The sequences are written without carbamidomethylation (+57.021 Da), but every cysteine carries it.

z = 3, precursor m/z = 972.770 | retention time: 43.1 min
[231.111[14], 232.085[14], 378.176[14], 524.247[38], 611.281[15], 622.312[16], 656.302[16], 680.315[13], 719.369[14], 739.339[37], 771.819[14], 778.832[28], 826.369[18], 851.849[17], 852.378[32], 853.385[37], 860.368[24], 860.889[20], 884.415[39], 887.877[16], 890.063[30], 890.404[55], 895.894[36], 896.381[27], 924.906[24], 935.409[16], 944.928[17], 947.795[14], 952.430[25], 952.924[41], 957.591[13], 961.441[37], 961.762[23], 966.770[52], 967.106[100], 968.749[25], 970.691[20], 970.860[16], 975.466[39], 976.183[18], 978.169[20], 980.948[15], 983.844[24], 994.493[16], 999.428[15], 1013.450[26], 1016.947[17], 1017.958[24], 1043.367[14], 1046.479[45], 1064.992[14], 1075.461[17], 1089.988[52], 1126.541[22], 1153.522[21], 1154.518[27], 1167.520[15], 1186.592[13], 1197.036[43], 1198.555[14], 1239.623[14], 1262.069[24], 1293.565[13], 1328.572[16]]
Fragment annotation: prec-NH3 3+ at 967.106, y24 3+ iso1 at 890.404, prec-H2O 3+ at 966.770, y22 2+ at 1197.036, b17 2+ iso1 at 952.924, y8 at 884.415, b4 at 524.247, b6 at 739.339, b16 2+ at 895.894, y15 2+ at 852.378, y24 3+ at 890.063, b14 2+ at 778.832, y9 at 1013.450, b17 2+ at 952.430, b15 2+ at 860.368, y10 at 1126.541, y21 2+ at 1153.522, b7 at 826.369, b15-NH3 2+ at 851.849, b18 2+ at 1016.947, b24-NH3 2+ at 1328.572, y6 at 622.312, b5 at 611.281, b3-H2O at 378.176, b2-H2O at 231.111, b23 2+ at 1293.565
Suggested sequence: FTFQSQSN(+0.98)GSKPMDYALEDFFGSSPK
How sure: 80%
Competing matches: anything else (20%)

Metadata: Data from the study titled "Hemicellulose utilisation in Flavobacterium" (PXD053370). The sample comes from Flavobacterium sp. F52. The sample: strain: DSM2064 (UW101); material: whole cells; medium: minimal A medium with glucose. Proteins were subjected to digestion with trypsin. Which instrument? Orbitrap Fusion.